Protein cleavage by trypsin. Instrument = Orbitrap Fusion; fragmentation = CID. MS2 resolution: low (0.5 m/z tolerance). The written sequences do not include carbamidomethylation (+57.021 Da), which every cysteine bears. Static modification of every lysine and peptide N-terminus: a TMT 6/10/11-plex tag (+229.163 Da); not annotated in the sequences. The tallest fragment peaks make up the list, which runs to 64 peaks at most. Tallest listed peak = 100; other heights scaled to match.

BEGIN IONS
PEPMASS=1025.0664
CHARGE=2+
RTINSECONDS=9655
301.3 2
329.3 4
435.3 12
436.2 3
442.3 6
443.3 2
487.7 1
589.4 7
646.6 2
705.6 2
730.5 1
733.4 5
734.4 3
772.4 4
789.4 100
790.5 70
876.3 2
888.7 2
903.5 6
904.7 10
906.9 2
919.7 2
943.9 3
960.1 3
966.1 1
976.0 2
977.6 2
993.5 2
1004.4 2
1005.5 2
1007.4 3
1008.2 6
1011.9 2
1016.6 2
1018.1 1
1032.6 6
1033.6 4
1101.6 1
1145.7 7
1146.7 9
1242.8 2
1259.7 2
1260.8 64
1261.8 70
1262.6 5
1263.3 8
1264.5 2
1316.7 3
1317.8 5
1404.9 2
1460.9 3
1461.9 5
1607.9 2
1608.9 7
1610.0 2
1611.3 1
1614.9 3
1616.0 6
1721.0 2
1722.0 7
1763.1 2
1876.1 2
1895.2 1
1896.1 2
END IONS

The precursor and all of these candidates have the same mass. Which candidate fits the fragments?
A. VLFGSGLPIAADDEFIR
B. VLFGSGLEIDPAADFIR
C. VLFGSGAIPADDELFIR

B.

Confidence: 99%
Identified fragments: 301.3 a1+, 329.3 b1+, 435.3 y3+, 436.2 y3+ 13C, 442.3 b2+, 443.3 b2+ 13C, 589.4 b3+, 733.4 b5+, 734.4 b5+ 13C, 789.4 y7+, 903.5 b7+, 904.7 y8+, 1032.6 b8+, 1033.6 b8+ 13C, 1145.7 b9+, 1146.7 y10+, 1260.8 b10+, 1316.7 y12+, 1460.9 y14+, 1614.9 b14+